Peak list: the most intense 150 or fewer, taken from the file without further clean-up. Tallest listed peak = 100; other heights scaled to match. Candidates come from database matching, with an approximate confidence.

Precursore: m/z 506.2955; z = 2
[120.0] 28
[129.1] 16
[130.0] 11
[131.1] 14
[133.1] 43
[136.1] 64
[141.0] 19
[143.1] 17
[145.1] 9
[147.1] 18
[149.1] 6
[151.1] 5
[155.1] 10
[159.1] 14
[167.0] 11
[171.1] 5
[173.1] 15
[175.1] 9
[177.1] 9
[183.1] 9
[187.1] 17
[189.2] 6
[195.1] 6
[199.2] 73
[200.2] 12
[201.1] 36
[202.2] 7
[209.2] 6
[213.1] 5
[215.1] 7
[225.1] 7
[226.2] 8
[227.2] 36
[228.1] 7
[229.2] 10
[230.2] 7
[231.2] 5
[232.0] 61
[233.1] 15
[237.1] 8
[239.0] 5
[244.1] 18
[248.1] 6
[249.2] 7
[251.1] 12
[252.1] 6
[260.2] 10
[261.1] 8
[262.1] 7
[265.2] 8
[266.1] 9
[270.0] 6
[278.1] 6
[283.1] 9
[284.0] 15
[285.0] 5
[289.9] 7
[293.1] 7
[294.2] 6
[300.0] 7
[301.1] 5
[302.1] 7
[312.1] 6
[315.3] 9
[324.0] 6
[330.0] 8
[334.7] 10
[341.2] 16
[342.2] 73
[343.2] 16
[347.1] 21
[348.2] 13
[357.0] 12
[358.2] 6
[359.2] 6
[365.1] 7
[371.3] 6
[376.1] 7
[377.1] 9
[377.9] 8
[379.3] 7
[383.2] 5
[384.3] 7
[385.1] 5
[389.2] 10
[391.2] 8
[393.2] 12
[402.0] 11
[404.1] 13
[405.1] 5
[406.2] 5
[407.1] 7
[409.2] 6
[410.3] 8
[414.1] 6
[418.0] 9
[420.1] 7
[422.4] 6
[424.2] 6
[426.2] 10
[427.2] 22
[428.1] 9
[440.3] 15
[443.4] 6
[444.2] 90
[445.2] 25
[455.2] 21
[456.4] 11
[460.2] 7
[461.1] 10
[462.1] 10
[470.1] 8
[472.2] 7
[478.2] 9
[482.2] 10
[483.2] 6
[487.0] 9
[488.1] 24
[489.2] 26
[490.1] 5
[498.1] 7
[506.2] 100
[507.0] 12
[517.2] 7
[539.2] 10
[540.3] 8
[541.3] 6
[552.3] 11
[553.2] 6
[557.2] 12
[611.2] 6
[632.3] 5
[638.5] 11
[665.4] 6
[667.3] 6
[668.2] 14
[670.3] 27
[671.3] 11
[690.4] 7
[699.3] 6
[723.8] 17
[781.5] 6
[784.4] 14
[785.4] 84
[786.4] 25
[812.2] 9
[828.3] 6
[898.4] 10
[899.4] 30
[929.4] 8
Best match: IIDLIPN(+0.98)GR, confident, 99%
Modified residues: deamidation on N7
Calculated monoisotopic mass: 1010.5760 Da
Precursor error: +0.4 ppm
Observed mass: 1010.576 Da
Stretches of unproven order: none
Peak assignments: {"175.1": "y1", "199.2": "a2", "209.2": "b2-H2O", "215.1": "y2-NH3", "227.2": "b2", "232.0": "y2", "342.2": "b3", "347.1": "y3", "444.2": "y4", "445.2": "y4 M+1", "455.2": "b4", "557.2": "y5", "665.4": "b6", "670.3": "y6", "671.3": "y6 M+1", "785.4": "y7", "786.4": "y7 M+1", "898.4": "y8"}

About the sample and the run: The sample originates from Plasmodium berghei anka. Conditions of this sample: strain: ANKA. Fragment m/z values are accurate only to about 0.5.